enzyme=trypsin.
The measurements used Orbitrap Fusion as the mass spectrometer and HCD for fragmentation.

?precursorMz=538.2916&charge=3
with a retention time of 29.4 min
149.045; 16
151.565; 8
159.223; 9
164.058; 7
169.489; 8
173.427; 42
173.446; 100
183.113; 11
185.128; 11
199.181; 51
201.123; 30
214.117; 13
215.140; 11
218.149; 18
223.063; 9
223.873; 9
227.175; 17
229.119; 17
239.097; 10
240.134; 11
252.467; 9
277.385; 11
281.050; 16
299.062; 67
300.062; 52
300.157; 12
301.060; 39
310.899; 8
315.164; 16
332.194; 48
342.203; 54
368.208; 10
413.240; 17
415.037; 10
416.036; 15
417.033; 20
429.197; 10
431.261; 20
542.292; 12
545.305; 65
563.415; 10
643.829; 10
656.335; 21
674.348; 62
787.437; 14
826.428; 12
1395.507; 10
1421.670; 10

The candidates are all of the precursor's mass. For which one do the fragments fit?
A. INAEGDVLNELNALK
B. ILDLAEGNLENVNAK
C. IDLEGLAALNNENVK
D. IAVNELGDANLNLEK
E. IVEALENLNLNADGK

Which one? B, ILDLAEGNLENVNAK.

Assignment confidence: confident, 99%
Ion assignments: y5 = 545.305; y6 = 674.348; b3 = 342.203; a2 = 199.181; y3 = 332.194; y2-NH3 = 201.123; y6-H2O = 656.335; y4 = 431.261; y2 = 218.149; int LD = 229.119; b2 = 227.175; int LDLA = 413.240; y3-NH3 = 315.164; y7 = 787.437; int NV = 214.117; b8 = 826.428; int DLA = 300.157; int LA = 185.128; int DLAE = 429.197